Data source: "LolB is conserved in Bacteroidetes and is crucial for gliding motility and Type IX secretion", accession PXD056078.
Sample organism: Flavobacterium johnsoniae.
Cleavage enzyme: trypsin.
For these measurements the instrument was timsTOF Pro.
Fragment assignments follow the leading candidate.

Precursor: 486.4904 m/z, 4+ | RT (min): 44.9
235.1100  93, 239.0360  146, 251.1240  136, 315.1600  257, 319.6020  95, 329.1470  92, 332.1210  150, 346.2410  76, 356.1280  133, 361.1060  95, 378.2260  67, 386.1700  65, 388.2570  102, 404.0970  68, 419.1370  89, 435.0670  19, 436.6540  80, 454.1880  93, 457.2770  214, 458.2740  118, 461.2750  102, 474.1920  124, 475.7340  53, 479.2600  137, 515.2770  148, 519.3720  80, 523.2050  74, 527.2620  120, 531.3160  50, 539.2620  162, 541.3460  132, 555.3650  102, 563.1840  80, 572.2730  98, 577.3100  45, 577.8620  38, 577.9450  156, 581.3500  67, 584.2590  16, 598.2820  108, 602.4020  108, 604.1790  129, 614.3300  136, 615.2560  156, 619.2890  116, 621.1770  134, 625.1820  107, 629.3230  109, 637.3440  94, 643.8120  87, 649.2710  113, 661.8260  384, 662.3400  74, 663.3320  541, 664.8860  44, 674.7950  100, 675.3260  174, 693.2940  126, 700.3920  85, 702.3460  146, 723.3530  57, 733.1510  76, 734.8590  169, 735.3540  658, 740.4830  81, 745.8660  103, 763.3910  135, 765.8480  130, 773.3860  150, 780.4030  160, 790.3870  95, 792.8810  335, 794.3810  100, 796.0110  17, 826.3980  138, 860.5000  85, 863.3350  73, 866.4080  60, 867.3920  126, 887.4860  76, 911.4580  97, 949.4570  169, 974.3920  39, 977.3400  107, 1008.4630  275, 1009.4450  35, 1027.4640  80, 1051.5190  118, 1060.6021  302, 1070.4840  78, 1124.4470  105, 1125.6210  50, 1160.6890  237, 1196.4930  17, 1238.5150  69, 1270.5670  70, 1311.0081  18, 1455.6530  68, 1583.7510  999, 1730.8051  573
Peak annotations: 346.24 is y3 +KAK | 461.28 is y4 +D | 663.33 is y6 +SD | 794.38 is y7 +M | 734.86 is y12++ | 1583.75 is y13 +D | 1730.81 is y14 +F | 675.33 is b11-H2O++
ID: VLFDFLREEMSDDKAK [high, 90%]
Calculated mass: 1941.9506 Da; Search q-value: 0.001; Precursor neutral mass: 1941.932 Da